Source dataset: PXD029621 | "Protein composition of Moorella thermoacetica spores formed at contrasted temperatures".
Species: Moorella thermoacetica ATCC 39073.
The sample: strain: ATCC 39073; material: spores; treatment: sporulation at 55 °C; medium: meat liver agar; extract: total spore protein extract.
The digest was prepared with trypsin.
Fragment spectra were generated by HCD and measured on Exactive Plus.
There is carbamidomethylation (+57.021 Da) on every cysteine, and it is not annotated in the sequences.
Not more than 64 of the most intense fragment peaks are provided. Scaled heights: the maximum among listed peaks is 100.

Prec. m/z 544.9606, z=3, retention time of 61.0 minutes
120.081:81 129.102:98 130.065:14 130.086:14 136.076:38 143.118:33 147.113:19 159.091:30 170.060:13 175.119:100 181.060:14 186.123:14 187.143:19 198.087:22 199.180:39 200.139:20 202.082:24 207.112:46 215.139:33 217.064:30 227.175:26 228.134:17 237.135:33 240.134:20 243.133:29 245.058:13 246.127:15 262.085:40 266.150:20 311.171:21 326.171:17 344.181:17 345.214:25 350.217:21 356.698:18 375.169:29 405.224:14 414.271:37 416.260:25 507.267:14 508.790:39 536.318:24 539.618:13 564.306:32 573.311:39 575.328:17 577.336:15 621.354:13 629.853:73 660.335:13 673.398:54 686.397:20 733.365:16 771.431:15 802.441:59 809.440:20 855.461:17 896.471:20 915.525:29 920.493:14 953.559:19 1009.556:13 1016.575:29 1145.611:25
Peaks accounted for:
mz,ion
175.119,y1 +R
416.260,y3 +QL
673.398,y5 +KE
802.441,y6 +E
915.525,y7 +L
1016.575,y8 +T
508.790,y8^2
1145.611,y9 +E
573.311,y9^2
629.853,y10^2 +I
686.397,y11^2 +I
262.085,b2 +M[+15.9949]N
375.169,b3 +I
564.306,y9-H2O^2
198.087,b2-CH4SO
245.058,b2-NH3
311.171,b3-CH4SO
896.471,b8-CH4SO
326.171,internal IET-H2O
344.181,internal IET
Putative peptide: M[+15.9949]NIIETLEKEQLR
Reliability: firm, 99%
Other contenders: none found
Mods: oxidation on M1
Chemical formula: C69H121N19O24S
Monoisotopic mass: 1631.8553 Da
Error: +2.9 ppm
Matched intensity: 39%
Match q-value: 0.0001
Residues whose order the peaks leave open: M1-N2, K9-E10, Q11-L12